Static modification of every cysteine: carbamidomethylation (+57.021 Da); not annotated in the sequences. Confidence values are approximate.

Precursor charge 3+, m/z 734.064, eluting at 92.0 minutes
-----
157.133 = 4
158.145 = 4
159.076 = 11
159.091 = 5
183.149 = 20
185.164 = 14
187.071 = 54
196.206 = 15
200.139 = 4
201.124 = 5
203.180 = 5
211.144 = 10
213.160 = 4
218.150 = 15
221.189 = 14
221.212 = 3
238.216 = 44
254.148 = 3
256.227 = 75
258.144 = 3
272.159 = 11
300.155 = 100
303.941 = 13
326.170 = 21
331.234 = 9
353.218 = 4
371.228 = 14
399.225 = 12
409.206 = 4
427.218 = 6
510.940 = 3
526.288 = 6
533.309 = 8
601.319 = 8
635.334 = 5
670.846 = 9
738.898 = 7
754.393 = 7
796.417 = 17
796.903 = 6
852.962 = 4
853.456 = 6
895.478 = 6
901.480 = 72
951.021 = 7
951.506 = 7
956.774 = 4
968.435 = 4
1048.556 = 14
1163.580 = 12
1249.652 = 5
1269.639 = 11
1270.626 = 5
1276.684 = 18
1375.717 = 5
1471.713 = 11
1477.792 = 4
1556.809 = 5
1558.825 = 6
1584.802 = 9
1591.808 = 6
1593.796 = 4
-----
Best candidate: GELVPLDTVLDMLRDAMLAK
Certainty: 99%
Modifications: none
Molecular formula: C96H166N24O30S2
Theoretical neutral mass: 2199.1643 Da
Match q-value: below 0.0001
Protein: Adenylate kinase isoenzyme 1 (Ak1, Q9R0Y5)
Organism: Mus musculus
Observed mass: 2199.170 Da
Annotation:
-----
157.133 = 4 unassigned
158.145 = 4 unassigned
159.076 = 11 a2
159.091 = 5 unassigned
183.149 = 20 internal PL-CO
185.164 = 14 internal LV-CO
187.071 = 54 b2
196.206 = 15 unassigned
200.139 = 4 y2-H2O
201.124 = 5 y2-NH3
203.180 = 5 unassigned
211.144 = 10 internal PL
213.160 = 4 internal LV
218.150 = 15 y2
221.189 = 14 unassigned
221.212 = 3 unassigned
238.216 = 44 unassigned
254.148 = 3 unassigned
256.227 = 75 unassigned
258.144 = 3 unassigned
272.159 = 11 a3
300.155 = 100 b3
303.941 = 13 unassigned
326.170 = 21 internal PLD
331.234 = 9 y3
353.218 = 4 unassigned
371.228 = 14 a4
399.225 = 12 b4
409.206 = 4 unassigned
427.218 = 6 internal PLDT
510.940 = 3 unassigned
526.288 = 6 internal PLDTV
533.309 = 8 y5
601.319 = 8 unassigned
635.334 = 5 unassigned
670.846 = 9 unassigned
738.898 = 7 y13++
754.393 = 7 unassigned
796.417 = 17 y14++
796.903 = 6 unassigned
852.962 = 4 y15++
853.456 = 6 unassigned
895.478 = 6 unassigned
901.480 = 72 y16++
951.021 = 7 y17++
951.506 = 7 unassigned
956.774 = 4 unassigned
968.435 = 4 unassigned
1048.556 = 14 y9
1163.580 = 12 y10
1249.652 = 5 unassigned
1269.639 = 11 unassigned
1270.626 = 5 unassigned
1276.684 = 18 y11
1375.717 = 5 y12
1471.713 = 11 unassigned
1477.792 = 4 unassigned
1556.809 = 5 unassigned
1558.825 = 6 unassigned
1584.802 = 9 unassigned
1591.808 = 6 y14
1593.796 = 4 unassigned
-----

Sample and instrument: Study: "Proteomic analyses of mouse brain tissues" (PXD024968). The biological material was derived from Mus musculus. Protein digestion was performed with trypsin. MS2 spectra: HCD, acquired on Q Exactive HF.